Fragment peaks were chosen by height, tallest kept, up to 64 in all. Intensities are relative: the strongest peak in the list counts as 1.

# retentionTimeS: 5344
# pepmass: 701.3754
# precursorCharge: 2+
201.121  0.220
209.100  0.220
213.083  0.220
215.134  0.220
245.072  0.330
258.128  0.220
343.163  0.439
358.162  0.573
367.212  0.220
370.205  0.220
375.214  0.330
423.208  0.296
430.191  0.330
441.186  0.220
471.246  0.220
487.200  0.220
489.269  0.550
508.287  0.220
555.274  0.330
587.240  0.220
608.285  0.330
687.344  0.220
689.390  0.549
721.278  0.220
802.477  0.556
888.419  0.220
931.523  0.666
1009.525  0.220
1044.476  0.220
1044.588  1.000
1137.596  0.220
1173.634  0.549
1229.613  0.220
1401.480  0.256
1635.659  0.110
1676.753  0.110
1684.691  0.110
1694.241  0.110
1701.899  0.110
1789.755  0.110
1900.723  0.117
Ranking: {"IDELELSINDLK": "99%"}
Calculated mass: 1400.7399 Da; Precursor error: -2.6 ppm; Bonds covered: 6 of 11; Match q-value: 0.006; Stretches of unproven order: I1-D2, S7-I8, N9-K12
Peak labels: 201.121 is a(2), 343.163 is int IND, 358.162 is b(3), 471.246 is b(4), 489.269 is y(4), 689.390 is y(6), 802.477 is y(7), 931.523 is y(8), 1009.525 is b(9)-H2O, 1044.588 is y(9), 1173.634 is y(10)

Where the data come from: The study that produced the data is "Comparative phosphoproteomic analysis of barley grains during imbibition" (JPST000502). Embryos from imbibed half-grains were extracted in 8 M urea, digested with Lys-C and trypsin, and SDB-XC desalted. Phosphopeptides were enriched by HAMMOC titania tips and analysed by LC-MS/MS on a TripleTOF 5600. Experimental condition: organism: Hordeum vulgare; strain: Golden Promise; material: embryo; extract: phosphopeptide enrichment (HAMMOC, titania). The enzyme used for digestion was trypsin. The experiment used TripleTOF 5600 as its mass spectrometer.